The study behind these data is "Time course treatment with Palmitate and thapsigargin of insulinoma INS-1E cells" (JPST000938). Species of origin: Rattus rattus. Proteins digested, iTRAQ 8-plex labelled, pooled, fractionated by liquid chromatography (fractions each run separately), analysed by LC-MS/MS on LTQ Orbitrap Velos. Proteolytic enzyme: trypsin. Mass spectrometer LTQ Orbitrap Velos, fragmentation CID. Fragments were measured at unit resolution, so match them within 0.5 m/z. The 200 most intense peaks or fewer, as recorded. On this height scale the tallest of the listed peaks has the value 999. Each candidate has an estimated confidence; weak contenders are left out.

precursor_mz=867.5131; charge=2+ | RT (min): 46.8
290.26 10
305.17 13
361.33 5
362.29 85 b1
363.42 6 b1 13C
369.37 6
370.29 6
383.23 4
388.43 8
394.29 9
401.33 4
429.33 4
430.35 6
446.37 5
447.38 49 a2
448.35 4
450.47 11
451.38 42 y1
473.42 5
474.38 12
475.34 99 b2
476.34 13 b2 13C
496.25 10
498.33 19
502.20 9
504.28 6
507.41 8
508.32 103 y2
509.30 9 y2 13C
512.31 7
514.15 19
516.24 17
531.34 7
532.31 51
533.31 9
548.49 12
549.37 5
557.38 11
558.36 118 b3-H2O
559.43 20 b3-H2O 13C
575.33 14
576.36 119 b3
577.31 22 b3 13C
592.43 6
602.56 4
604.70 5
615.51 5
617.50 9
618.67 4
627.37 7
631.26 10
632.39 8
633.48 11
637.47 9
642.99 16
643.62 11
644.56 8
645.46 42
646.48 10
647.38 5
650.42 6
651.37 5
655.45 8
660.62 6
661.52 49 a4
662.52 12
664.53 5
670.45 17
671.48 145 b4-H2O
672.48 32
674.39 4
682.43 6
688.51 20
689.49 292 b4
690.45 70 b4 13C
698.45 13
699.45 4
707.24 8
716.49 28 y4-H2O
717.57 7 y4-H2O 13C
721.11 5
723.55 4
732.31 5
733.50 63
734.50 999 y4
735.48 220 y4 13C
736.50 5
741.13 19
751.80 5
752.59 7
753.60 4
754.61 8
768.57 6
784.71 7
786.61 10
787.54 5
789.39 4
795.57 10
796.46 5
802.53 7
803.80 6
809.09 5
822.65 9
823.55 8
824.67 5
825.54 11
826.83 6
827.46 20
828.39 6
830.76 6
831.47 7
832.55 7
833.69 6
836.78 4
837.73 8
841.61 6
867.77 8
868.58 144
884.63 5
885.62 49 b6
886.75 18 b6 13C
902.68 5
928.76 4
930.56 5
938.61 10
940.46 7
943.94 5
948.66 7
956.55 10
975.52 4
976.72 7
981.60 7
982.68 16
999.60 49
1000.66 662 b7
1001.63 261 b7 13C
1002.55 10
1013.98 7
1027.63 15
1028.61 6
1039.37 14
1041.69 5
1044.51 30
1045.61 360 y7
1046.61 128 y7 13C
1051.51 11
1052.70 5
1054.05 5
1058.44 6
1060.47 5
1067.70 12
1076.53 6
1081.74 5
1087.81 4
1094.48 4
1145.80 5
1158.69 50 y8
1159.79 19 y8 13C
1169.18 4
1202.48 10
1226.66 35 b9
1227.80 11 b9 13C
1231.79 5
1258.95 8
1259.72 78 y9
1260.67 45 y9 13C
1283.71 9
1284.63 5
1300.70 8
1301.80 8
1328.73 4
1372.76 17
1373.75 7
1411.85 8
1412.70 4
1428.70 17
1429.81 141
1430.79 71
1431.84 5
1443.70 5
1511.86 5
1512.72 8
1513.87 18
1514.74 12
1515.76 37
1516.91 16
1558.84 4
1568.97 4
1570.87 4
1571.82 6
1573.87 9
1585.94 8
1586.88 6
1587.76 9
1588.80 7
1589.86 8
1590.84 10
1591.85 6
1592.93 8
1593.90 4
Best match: [iTRAQ8plex]-GITLPVDPEGK[iTRAQ8plex]
How sure: 99%
Mods: an iTRAQ 8-plex tag on the N-terminus and an iTRAQ 8-plex tag on K11 | Formula: C64[13C]14H132N18[15N]2O23 | Theoretical neutral mass: 1733.0185 Da | Backbone bonds with an ion: 8 of 10